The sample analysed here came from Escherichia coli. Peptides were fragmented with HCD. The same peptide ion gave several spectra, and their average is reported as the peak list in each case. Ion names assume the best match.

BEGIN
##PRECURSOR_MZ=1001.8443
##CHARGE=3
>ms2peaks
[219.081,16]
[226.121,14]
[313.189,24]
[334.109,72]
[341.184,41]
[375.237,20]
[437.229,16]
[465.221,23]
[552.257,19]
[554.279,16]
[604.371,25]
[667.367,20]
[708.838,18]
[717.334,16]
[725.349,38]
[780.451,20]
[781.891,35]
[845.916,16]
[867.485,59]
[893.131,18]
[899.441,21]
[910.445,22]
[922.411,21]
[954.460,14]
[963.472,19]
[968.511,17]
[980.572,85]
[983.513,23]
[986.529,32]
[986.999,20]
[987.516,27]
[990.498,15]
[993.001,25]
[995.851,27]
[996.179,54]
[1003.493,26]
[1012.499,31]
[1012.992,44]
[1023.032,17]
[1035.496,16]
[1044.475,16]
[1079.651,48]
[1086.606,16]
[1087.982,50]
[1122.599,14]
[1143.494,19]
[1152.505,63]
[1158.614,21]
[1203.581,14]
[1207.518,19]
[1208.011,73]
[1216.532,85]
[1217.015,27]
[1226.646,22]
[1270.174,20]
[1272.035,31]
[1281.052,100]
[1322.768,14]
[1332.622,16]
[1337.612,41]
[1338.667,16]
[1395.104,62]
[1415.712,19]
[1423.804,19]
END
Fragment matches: y4 554.28, y5 667.37, y6 780.45, y7 867.49, y8 980.57, y9 1079.65, y10²⁺ 604.37, y11 1322.77, y12 1423.80, y19²⁺ 1122.60, y21²⁺ 1226.65, y22²⁺ 1270.17, y23²⁺ 1338.67, b5 465.22, b6 552.26, b12 1203.58, b13 1332.62, b14²⁺ 717.33, b19²⁺ 1012.50, b14-NH3²⁺ 708.84, b18-NH3²⁺ 954.46, b19-H2O²⁺ 1003.49, a5 437.23, parent-H2O³⁺ 995.85, parent-NH3³⁺ 996.18, b19²⁺ M+1 1012.99
Proposed peptide: AGQAHSHASLGWETFTDKVISLINQHR (99%)
Modifications: none; Explained intensity: 36%; Species: Escherichia coli